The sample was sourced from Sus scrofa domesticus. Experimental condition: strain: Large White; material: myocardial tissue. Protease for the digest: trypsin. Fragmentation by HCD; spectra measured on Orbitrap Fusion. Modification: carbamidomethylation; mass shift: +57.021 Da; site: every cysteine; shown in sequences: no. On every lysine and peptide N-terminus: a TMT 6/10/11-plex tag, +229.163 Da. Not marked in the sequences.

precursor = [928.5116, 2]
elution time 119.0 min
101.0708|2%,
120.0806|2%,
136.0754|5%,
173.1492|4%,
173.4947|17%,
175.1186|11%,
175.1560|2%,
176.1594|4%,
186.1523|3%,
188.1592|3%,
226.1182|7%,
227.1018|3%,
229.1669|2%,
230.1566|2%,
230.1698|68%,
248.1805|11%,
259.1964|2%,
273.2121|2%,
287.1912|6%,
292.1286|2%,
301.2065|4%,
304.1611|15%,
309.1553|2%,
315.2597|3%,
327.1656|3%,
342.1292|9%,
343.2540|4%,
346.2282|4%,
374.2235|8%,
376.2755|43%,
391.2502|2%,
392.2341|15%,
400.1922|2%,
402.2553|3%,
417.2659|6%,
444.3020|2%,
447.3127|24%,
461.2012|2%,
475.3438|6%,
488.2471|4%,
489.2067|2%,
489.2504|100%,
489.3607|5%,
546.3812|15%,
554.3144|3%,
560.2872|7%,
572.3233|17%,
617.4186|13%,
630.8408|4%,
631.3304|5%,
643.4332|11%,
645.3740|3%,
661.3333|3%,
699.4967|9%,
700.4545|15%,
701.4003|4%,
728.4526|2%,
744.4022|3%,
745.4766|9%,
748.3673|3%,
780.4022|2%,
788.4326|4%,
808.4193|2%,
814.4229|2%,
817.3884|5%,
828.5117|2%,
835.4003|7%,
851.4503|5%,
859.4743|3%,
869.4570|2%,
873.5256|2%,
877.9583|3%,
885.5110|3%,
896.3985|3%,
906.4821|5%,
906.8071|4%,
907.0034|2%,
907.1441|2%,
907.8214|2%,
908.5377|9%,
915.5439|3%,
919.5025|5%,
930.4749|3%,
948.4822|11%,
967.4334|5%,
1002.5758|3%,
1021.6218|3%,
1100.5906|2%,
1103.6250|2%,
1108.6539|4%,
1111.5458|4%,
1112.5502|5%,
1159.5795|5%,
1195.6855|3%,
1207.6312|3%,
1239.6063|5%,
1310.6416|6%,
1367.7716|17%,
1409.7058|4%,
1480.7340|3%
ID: GSN[Deamidated]ATSSLYQAVAK
Probability correct: 0.99
Not ruled out: none close
Modified residues: deamidation on N3
Calculated monoisotopic mass: 1855.0093 Da
Mass error: -0.3 ppm
Intensity explained: 57%
Observed mass: 1855.009 Da
Labelled peaks: Q immonium 101.0708 | Y immonium 136.0754 | whole tag 230.1698 | a1+ 259.1964 | b1+ 287.1912 | YQ internal 292.1286 | a2+ 346.2282 | b2+ 374.2235 | y1+ 376.2755 | y2+ 447.3127 | b3+ 489.2504 | y3+ 546.3812 | b4+ 560.2872 | y4+ 617.4186 | b5+ 661.3333 | y5-NH3+ 728.4526 | y5+ 745.4766 | b6+ 748.3673 | b7-H2O+ 817.3884 | b7+ 835.4003 | y6+ 908.5377 | p-H2O++ 919.5025 | b8-H2O+ 930.4749 | b8+ 948.4822 | y7+ 1021.6218 | y8+ 1108.6539 | b9+ 1111.5458 | b9+ isotope 1112.5502 | y9+ 1195.6855 | b10+ 1239.6063 | b11+ 1310.6416 | y11+ 1367.7716 | b12+ 1409.7058 | b13+ 1480.7340